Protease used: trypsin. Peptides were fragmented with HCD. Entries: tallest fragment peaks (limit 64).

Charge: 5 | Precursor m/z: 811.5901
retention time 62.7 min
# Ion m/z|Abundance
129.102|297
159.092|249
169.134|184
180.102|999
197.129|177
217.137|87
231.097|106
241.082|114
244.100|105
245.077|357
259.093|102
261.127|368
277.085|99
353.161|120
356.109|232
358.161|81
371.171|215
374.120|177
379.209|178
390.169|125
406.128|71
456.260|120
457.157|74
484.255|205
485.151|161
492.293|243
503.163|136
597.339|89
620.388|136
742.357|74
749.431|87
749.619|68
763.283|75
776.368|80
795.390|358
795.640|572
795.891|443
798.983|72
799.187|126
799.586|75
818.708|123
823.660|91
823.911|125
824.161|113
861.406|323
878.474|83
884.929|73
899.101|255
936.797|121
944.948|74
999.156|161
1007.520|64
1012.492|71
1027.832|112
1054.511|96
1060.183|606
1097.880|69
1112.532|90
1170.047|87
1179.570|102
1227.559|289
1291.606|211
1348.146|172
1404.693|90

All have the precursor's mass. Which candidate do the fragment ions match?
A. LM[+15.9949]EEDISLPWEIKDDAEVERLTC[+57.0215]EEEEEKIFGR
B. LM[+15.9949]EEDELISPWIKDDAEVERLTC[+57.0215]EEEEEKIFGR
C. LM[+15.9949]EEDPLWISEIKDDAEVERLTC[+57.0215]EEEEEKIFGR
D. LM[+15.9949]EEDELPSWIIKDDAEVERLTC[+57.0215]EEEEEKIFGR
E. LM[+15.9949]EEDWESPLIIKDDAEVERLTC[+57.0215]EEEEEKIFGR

The answer is D. Count the b and y ions that match: 17 for A, 20 for B, 17 for C, 23 for D and 19 for E.

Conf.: 99%
Peak assignments:
m/z 159.092: W immonium
m/z 197.129: b2-CH4SO
m/z 261.127: b2
m/z 353.161: int. PSW-H2O
m/z 356.109: int. EED-H2O
m/z 358.161: int. DEL
m/z 371.171: int. PSW
m/z 374.120: int. EED
m/z 379.209: y3
m/z 390.169: b3
m/z 406.128: int. M[+15.9949]EE
m/z 484.255: int. LPSW
m/z 492.293: y4
m/z 503.163: int. EEDE
m/z 597.339: int. PSWII
m/z 620.388: y5
m/z 749.431: y6
m/z 763.283: b6
m/z 818.708: y20^3
m/z 861.406: y21^3
m/z 878.474: y7
m/z 899.101: y22^3
m/z 936.797: y23^3
m/z 1007.520: y8
m/z 1012.492: y16^2
m/z 1027.832: y25^3
m/z 1060.183: y26^3
m/z 1097.880: y27^3
m/z 1112.532: y18^2
m/z 1170.047: y19^2
m/z 1227.559: y20^2
m/z 1291.606: y21^2
m/z 1348.146: y22^2
m/z 1404.693: y23^2